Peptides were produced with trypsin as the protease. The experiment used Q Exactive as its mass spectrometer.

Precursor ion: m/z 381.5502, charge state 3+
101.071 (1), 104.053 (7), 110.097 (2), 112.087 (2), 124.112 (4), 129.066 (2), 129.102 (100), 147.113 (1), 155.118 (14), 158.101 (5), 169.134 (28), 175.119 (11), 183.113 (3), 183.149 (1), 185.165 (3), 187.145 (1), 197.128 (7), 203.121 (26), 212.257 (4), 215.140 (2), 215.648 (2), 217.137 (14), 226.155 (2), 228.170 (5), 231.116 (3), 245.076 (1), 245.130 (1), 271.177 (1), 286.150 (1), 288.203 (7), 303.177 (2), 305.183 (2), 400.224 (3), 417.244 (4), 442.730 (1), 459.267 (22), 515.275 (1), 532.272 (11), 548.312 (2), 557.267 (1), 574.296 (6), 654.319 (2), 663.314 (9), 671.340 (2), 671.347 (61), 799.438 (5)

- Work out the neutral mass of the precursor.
  1141.629 Da, from (m/z − 1.00728) × 3.

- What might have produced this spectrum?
  IMVKPDGVQR 99%

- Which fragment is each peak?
  * 101.07 = imm(Q)
* 104.05 = imm(M)
* 112.09 = imm(R-NH3)
* 175.12 = y1
* 217.14 = a2
* 245.13 = b2
* 286.15 = y2-NH3
* 303.18 = y2
* 400.22 = y7++
* 459.27 = y4
* 515.28 = y9++
* 557.27 = y5-NH3
* 574.30 = y5
* 654.32 = y6-NH3
* 671.35 = y6
* 799.44 = y7

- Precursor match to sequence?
  Theoretical m/z 381.5499; mass error +0.9 ppm.

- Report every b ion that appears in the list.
  b2.

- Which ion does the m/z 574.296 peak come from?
  The peak at m/z 574.296 is the ion y5, which here means the last 5 residues (DGVQR), charge 1+.